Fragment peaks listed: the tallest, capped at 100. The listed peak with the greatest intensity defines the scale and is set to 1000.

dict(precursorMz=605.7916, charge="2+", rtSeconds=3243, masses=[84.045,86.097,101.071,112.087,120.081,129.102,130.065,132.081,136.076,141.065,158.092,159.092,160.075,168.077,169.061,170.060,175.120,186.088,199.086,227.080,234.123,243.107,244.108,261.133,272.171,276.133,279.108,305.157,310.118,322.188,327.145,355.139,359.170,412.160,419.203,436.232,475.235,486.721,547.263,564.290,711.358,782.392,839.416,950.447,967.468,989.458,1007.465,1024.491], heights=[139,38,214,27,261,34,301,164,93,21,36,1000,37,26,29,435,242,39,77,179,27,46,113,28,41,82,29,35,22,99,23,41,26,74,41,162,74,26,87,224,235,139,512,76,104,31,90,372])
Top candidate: WGQGAFQNFR
Conf.: high
Monoisotopic mass: 1209.5679 Da; Share of listed intensity explained: 72%; Protein match: Aconitate hydratase (SAMN04488557_3272, A0A1I7NSK1); Neutral mass: 1209.569 Da; Stretches of unproven order: none
Fragment annotation:
mz,ion
84.045,imm(Q-NH3)
101.071,imm(Q)
112.087,imm(R-NH3)
120.081,imm(F)
158.092,y1-NH3
159.092,imm(W)
175.120,y1
186.088,internal-GQ
243.107,internal-QN
244.108,b2
276.133,internal-FQ
305.157,y2-NH3
322.188,y2
355.139,b3-NH3
412.160,b4-NH3
419.203,y3-NH3
436.232,y3
547.263,y4-NH3
564.290,y4
711.358,y5
782.392,y6
839.416,y7
950.447,y8-NH3
967.468,y8
1007.465,y9-NH3
1024.491,y9

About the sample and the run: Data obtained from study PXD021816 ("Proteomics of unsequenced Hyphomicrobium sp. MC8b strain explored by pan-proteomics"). The sample was prepared from Hyphomicrobium sp. MC8b. Sample conditions: strain: MC8b; material: cells; medium: mineral minimal medium; time: exponential phase; genome: PRJEB40967. Proteins were digested with trypsin. The mass spectrometer was Q Exactive HF.